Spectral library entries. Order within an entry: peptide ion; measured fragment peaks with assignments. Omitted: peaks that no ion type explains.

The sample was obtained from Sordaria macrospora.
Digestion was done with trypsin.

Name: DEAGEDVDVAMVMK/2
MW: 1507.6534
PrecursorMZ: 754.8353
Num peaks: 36
129.066 7 internal AG
129.102 8 y1-H2O
130.086 4 y1-NH3
147.113 12 y1
187.071 6 internal GE
215.102 3 internal DV
217.081 52 a2
245.076 100 b2
258.108 9 internal EAG
278.152 21 y2
286.139 7 internal DVA
298.102 4 b3-H2O
302.098 12 internal GED
302.153 5 internal VAM
316.113 20 b3
330.130 2 internal DVD
355.123 6 b4-H2O
373.134 21 b4
377.221 16 y3
401.166 3 internal GEDV
417.178 10 internal DVAM
429.199 3 internal DVDV
484.166 3 b5-H2O
502.175 4 b5
508.262 19 y4
579.299 25 y5
599.192 3 b6-H2O
617.204 3 b6
678.367 18 y6
793.394 45 y7
892.463 24 y8
1007.485 50 y9
1136.531 14 y10
1175.543 3 y11-H2O
1193.555 41 y11
1264.590 20 y12
Match probability: 99%

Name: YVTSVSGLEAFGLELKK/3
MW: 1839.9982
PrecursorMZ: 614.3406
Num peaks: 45
130.087 2 y1-NH3
136.076 96 imm. Y
143.119 3 internal GL-CO
147.114 5 y1
159.113 6 internal SV-CO
161.093 5 internal TS-CO
171.078 4 internal TS-H2O
171.113 4 internal GL
187.107 6 internal SV
189.087 9 internal TS
235.144 100 a2
242.187 3 internal LK
243.135 2 internal LE
258.146 3 internal SGL
263.139 21 b2
270.146 14 internal VTS-H2O
275.207 6 y2
288.157 2 internal VTS
300.157 4 internal GLE
364.188 2 b3
375.189 1 internal TSVS
387.188 3 internal SGLE
388.292 7 y3
413.243 1 internal GLEL
447.225 1 internal FGLE
517.336 7 y4
602.855 1 y11^2+
630.425 3 y5
646.368 11 y12^2+
676.330 2 b7-H2O
687.441 22 y6
739.416 2 y14^2+
789.408 2 b8-H2O
789.935 11 y15^2+
834.510 28 y7
905.547 32 y8
918.460 1 b9-H2O
989.486 1 b10-H2O
1016.591 7 y9-H2O
1034.589 40 y9
1147.672 7 y10
1204.697 22 y11
1273.731 2 y12-H2O
1291.723 37 y12
1390.792 13 y13
Match probability: 99%

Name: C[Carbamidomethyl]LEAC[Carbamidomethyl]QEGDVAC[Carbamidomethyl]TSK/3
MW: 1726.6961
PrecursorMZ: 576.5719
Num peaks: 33
129.102 6 y1-H2O
133.043 26 a1
147.113 6 y1
187.108 6 internal DV-CO
215.103 3 internal DV
232.075 10 internal AC[Carbamidomethyl]
234.144 15 y2
240.098 3 internal QE-H2O
246.127 33 a2
258.108 8 internal QE
272.122 6 internal GDV
274.122 28 b2
289.097 6 internal C[Carbamidomethyl]Q
335.192 23 y3
343.107 5 internal EAC[Carbamidomethyl]-H2O
349.116 3 internal C[Carbamidomethyl]TS
360.132 4 internal AC[Carbamidomethyl]Q
361.116 5 internal EAC[Carbamidomethyl]
385.152 4 b3-H2O
403.164 54 b3
456.191 6 b4-H2O
474.201 46 b4
495.222 43 y4
548.248 2 y5-H2O
566.260 85 y5
634.233 21 b5
665.328 50 y6
762.293 11 b6
780.355 27 y7
819.365 4 y8-H2O
837.375 100 y8
948.411 10 y9-H2O
966.422 21 y9
Match probability: 99%

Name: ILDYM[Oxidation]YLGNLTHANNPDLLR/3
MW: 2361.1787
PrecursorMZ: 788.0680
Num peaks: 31
175.119 26 y1
199.181 100 a2
200.139 5 internal NL-CO
227.175 32 b2
228.134 5 internal NL
229.118 5 internal LD
283.109 5 internal YM[Oxidation]-CO
288.203 6 y2
311.105 21 internal YM[Oxidation]
342.203 52 b3
392.182 10 internal LDY
401.288 46 y3
424.191 6 internal M[Oxidation]YL
426.132 31 internal DYM[Oxidation]
474.169 5 internal YM[Oxidation]Y
539.215 7 internal LDYM[Oxidation]
589.196 10 internal DYM[Oxidation]Y
613.363 44 y5
709.361 5 y13-NH3^2+
727.406 15 y6
774.414 17 y14^2+
841.450 45 y7
855.947 17 y15^2+
912.494 90 y8
929.468 6 y16^2+
1049.543 75 y9
1150.605 45 y10
1263.681 10 y11
1434.749 39 y13
1547.821 9 y14
1693.867 15 y15-NH3
Match probability: 99%